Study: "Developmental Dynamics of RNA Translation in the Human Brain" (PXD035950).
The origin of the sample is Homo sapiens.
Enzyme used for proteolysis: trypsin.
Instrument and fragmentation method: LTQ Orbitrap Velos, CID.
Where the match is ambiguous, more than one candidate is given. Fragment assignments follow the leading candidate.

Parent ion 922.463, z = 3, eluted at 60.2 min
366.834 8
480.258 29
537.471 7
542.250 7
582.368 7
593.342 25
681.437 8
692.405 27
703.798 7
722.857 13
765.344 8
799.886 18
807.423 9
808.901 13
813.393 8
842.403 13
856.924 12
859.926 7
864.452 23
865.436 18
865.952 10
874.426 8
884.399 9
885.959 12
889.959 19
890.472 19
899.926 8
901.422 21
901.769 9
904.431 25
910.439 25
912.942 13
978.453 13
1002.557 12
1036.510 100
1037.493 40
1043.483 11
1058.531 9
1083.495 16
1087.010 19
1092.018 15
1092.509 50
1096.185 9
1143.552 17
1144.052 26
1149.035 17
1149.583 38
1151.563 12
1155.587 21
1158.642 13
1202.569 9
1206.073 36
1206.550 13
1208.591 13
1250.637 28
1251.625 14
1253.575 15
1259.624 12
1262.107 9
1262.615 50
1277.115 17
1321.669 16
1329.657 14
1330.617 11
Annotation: 480.26 -> y4, 593.34 -> y5, 692.41 -> y6, 807.42 -> y7, 864.45 -> y8, 1036.51 -> y10, 1149.58 -> y11, 1250.64 -> y12, 1321.67 -> y13, 978.45 -> y18 2+, 1092.51 -> y20 2+, 1149.04 -> y21 2+, 1206.07 -> y22 2+, 1262.62 -> y23 2+, 582.37 -> b5, 681.44 -> b6, 1329.66 -> b11, 722.86 -> b12 2+, 808.90 -> b14 2+, 865.44 -> b15 2+, 1037.49 -> b19 2+, 1087.01 -> b20 2+, 1143.55 -> b21 2+, 1083.50 -> y20-H2O 2+, 799.89 -> b14-H2O 2+, 856.92 -> b15-NH3 2+, 1208.59 -> b22-NH3 2+, 1144.05 -> b21 2+ M+1
Sequences that fit:
- LQLNIVEM(ox)KDEN(deam)ATLDGGDVLFTGR: 0.98
Elemental formula: C118H193N31O43S
Theoretical neutral mass: 2764.3589 Da
Intensity explained: 61%
Measured neutral mass: 2764.367 Da
Order taken from the database: L1-Q2, M8-E11, D16-G17, F22-R25